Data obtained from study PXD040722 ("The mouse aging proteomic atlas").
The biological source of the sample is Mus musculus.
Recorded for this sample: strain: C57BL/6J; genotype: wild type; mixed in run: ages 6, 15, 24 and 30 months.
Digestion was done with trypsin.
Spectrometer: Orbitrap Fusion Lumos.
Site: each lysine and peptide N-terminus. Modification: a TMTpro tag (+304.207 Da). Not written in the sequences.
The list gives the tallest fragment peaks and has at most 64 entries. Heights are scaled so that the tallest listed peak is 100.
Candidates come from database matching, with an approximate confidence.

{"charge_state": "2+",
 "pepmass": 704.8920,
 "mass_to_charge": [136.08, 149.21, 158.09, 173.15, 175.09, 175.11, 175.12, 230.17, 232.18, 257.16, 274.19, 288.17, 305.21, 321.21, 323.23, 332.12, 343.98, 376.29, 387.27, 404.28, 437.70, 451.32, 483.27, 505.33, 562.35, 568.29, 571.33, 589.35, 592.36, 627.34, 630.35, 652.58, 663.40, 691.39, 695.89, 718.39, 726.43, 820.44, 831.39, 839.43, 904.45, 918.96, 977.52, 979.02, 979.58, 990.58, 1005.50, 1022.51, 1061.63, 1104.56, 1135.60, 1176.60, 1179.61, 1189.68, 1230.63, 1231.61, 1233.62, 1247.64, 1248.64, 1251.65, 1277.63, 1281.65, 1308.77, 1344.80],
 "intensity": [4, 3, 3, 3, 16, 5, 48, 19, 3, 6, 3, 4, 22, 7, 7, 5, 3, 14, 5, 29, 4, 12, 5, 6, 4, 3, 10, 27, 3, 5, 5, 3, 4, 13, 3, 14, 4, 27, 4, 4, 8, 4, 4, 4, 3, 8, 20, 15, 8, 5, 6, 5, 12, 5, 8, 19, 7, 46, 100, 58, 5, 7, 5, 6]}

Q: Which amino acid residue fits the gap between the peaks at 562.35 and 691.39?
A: Between the peaks lies a gap of 129.04, matching glutamate (E), for which the residue mass is 129.04.

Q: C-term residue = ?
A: The residue is arginine (R).

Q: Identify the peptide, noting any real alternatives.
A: VTGEEW[Oxidation]LVR
Confidence: fairly confident, 90%

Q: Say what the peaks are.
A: 175.12 y1, 404.28 b1, 820.44 b5, 589.35 y4, 305.21 cleaved tag, 1005.50 y8, 1022.51 b6, 376.29 a1, 718.39 y5, 691.39 b4, 571.33 y4-18, 904.45 y7, 257.16 y2-17, 1135.60 b7, 505.33 b2, 387.27 y3, 562.35 b3, 663.40 a4, 158.09 y1-17, 695.89 precursor-18^2, 274.19 y2